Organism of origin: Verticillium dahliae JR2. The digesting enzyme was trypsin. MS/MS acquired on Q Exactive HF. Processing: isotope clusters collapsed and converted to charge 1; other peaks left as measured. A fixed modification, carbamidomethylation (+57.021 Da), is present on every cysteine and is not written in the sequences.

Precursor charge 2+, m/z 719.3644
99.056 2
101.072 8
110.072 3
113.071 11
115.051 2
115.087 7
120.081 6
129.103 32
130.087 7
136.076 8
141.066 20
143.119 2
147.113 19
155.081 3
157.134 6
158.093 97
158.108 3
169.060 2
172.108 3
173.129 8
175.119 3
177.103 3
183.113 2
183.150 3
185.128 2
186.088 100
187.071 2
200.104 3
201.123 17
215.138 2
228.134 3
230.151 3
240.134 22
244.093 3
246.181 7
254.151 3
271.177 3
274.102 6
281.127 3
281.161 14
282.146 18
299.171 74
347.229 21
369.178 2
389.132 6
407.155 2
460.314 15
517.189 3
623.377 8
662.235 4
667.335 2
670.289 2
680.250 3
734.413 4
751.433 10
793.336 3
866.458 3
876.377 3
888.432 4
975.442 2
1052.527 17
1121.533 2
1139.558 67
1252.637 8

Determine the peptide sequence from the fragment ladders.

From precursor m/z 719.3644 and charge 2+, the neutral mass comes to 1436.714 Da.

The y series goes from the C-terminus, and its starting value is water plus a proton (19.018):
y1 147.113: +128.095 = K
y2 246.181: +99.068 = V
y3 347.229: +101.048 = T
y4 460.314: +113.085 = L/I
y5 623.377: +163.063 = Y
y6 751.433: +128.056 = Q
y7 866.458: +115.025 = D
y ion 1052.527: +186.069 = maybe W, or A + D, or E + G; order not shown
y ion 1139.558: +87.031 = S
y ion 1252.637: +113.079 = L/I
From the last y ion to the intact peptide (MH+): 185.08 = maybe A + N, or G + Q; order not shown

b series, read from the N-terminus, starting from a proton (1.007):
b2 186.088: +185.081 = maybe A + N, or G + Q; order not shown
b3 299.171: +113.083 = L/I

Partial sequence: [185.081 Da]LS[186.069 Da]DQYLTVK. I and L are not distinguished.

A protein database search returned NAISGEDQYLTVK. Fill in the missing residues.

Gap 185.081 -> NA (185.080)
Gap 186.069 -> GE (186.064)
Calculated mass 1436.715 Da; observed 1436.714 Da.

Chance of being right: 99%
Interpreted peaks:
b2 186.088
a2 158.093
b3 299.171
y10 1139.558
y1-H2O 129.103
y3 347.229
y1 147.113
b3-NH3 282.146
y9 1052.527
int. IS 201.123
y4 460.314
b3-H2O 281.161
y6 751.433
y5 623.377
immonium Y 136.076
y11 1252.637
int. IS-CO 173.129
immonium Q 101.072
y2 246.181
y1-NH3 130.087
int. AI-CO 157.134
int. SGED 389.132
int. SGE 274.102
y6-NH3 734.413
a3 271.177
y7 866.458
int. DQ 244.093
int. DQY 407.155
int. LT 215.138
int. GE 187.071
b4-NH3 369.178
int. IS-H2O 183.113
b2-NH3 169.060
int. AI 185.128